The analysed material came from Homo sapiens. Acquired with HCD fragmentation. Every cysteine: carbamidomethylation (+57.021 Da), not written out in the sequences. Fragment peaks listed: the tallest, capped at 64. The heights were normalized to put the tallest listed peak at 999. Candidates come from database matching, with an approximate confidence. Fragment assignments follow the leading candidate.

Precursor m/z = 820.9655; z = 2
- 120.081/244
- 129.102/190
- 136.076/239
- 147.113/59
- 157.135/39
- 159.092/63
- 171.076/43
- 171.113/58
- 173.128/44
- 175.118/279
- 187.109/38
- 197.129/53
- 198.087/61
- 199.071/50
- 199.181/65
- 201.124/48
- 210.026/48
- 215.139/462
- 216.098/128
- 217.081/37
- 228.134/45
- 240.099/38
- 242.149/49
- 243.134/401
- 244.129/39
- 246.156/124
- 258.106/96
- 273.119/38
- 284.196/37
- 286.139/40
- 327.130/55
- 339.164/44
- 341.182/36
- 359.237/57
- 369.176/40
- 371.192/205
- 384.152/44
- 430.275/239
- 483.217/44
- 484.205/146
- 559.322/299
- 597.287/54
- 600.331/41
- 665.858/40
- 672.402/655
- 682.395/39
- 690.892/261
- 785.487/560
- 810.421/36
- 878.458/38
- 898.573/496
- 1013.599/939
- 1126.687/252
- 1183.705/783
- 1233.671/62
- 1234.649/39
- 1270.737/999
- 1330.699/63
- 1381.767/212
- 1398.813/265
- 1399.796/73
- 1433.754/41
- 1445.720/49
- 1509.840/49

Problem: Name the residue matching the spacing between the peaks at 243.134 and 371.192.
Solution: Peak-to-peak difference 128.058; matches glutamine (Q), residue mass 128.059.

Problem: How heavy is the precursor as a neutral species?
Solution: 1639.916 Da, calculated as (m/z − 1.00728) × 2.

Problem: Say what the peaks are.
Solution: 175.118 y1, 246.156 y2, 359.237 y3, 430.275 y4, 559.322 y5, 672.402 y6, 785.487 y7, 898.573 y8, 1013.599 y9, 1126.687 y10, 1183.705 y11, 1270.737 y12, 243.134 b2, 371.192 b3, 1381.767 y13-17, 690.892 y13-18^2, 1509.840 y14-18, 215.139 a2, 171.113 internal GL, 198.087 internal QS-18, 216.098 internal QS, 240.099 internal EQ-18, 258.106 internal EQ, 273.119 internal QSG, 286.139 internal GLD

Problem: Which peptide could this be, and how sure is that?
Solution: LEQSGLDLLLEALAR
Chance of being right: 0.99

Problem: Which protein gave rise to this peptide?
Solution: Inverted formin-2 (INF2, Q27J81), residues 69 to 83.